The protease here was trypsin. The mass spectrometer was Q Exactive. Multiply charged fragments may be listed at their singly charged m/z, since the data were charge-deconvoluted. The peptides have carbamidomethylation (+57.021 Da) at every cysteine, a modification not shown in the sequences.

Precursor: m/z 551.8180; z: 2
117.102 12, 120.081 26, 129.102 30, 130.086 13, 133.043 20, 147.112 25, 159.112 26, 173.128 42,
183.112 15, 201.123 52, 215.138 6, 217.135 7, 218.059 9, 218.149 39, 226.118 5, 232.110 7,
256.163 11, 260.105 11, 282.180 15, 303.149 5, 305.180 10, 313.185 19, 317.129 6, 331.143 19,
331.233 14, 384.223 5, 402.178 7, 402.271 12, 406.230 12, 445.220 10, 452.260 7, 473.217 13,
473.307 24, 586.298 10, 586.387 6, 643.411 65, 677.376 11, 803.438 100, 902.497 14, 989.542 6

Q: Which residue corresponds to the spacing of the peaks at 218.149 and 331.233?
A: The gap amounts to 113.084; the matching residue is leucine or isoleucine (L/I) at residue mass 113.084.

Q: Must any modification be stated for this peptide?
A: No, none to report.

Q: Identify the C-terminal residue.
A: Lysine [K].

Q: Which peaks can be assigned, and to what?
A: y1 (147.112); y2 (218.149); y3 (331.233); y4 (402.271); y5 (473.307); y6 (586.387); y7 (643.411); y8 (803.438); y10 (989.542); b2 (201.123); y1-H2O (129.102); y1-NH3 (130.086); b2-H2O (183.112); b3-H2O (282.180); a2 (173.128); int CG (218.059); int VC-CO (232.110); int IAA (256.163); int VC (260.105); int GIAA (313.185); int VCG (317.129); int CGI (331.143); int CGIA (402.178); Imm-C(cam) (133.043)

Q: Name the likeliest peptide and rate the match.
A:
#1 LSVCGIAALAK: 99%

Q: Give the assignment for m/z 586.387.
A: That peak, m/z 586.387, is y6: the last 6 residues (IAALAK), charge 1+.

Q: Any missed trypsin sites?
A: No, none.

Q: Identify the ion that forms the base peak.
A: The identity of the m/z 803.438 peak is y8: the last 8 residues (CGIAALAK), charge 1+.